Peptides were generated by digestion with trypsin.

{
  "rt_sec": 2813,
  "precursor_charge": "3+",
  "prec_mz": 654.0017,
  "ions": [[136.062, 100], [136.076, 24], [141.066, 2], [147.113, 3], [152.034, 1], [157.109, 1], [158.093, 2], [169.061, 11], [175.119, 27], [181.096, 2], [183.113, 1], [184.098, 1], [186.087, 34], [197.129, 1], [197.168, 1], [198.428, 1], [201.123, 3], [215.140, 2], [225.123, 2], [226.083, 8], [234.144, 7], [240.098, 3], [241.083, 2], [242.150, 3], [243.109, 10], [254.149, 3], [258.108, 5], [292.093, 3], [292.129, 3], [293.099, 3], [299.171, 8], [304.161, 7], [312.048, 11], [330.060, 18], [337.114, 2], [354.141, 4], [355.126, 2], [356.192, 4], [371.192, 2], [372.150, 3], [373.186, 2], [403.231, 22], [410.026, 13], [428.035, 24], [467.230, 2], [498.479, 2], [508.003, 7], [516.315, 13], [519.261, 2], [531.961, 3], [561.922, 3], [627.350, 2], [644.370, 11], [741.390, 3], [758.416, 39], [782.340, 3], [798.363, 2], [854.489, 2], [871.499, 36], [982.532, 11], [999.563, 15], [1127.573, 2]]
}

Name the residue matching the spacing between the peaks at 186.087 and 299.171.
The peaks are 113.084 apart, matching leucine or isoleucine (L/I) with residue mass 113.084.

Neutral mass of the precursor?
1958.983 Da, found by subtracting 1.00728 from the m/z and multiplying the difference by 3.

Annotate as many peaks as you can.
175.119 y1, 304.161 y2, 403.231 y3, 516.315 y4, 644.370 y5, 758.416 y6, 871.499 y7, 999.563 y8, 186.087 b2, 299.171 b3, 157.109 y1-H2O, 627.350 y5-NH3, 741.390 y6-NH3, 982.532 y8-NH3, 169.061 b2-NH3, 158.093 a2, 240.098 int(QE-H2O), 242.150 int(QI), 243.109 int(NQ), 258.108 int(QE), 292.129 int(QY), 354.141 int(QEN-H2O), 356.192 int(QLN), 371.192 int(IQE), 372.150 int(QEN), 136.076 Imm-Y

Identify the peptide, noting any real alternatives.
GQIQENQYQLNQIVER
Confidence: 99%

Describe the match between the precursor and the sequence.
The calculated m/z equals 654.0009; accordingly, the error equals +1.2 ppm.

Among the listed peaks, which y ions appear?
y1, y2, y3, y4, y5, y6, y7 and y8.

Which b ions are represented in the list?
b2 and b3.

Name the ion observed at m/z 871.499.
The peak at m/z 871.499 comes from y7, that is, the last 7 residues (LNQIVER), charge 1+.